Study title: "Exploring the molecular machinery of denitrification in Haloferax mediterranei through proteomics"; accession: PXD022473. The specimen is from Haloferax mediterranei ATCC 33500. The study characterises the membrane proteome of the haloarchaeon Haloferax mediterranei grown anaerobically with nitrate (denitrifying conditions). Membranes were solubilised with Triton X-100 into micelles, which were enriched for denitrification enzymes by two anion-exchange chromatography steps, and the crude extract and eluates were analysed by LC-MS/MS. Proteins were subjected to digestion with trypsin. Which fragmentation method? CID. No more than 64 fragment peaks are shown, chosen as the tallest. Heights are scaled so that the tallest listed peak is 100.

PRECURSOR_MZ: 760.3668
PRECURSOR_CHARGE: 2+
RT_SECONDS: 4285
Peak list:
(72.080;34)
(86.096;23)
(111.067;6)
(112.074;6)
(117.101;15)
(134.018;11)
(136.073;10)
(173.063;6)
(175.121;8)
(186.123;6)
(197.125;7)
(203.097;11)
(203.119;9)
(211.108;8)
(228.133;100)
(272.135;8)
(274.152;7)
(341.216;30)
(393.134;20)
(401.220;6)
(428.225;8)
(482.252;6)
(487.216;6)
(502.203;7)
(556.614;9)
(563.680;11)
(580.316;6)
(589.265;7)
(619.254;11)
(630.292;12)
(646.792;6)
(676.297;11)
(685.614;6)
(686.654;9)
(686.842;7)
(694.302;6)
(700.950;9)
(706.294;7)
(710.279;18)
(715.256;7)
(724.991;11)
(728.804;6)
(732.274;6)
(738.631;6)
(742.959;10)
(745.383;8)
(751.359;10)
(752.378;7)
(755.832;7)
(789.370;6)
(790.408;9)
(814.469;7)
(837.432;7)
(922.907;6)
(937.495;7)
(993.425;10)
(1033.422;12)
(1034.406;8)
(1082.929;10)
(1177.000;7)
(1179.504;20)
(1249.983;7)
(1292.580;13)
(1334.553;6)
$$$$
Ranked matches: {"VQLWCTIGAEDER": "99%"}
Theoretical neutral mass: 1518.7137 Da
Precursor mass error: +3.5 ppm
Share of listed intensity explained: 44%
Cleavages seen: 8 of 12
Protein match: Uncharacterized protein (HFX_0661, I3R2C5)
Taxon: Haloferax mediterranei
Order taken from the database: V1-Q2, A9-E12
What each peak is:
228.13  b2
72.08  imm V
341.22  b3
86.10  imm L/I
1179.50  y10
1292.58  y11
630.29  b5
676.30  y6
619.25  y5
751.36  precursor-H2O^2
993.43  y9
175.12  y1
211.11  b2-NH3
428.23  QLW internal
646.79  y11^2
789.37  y7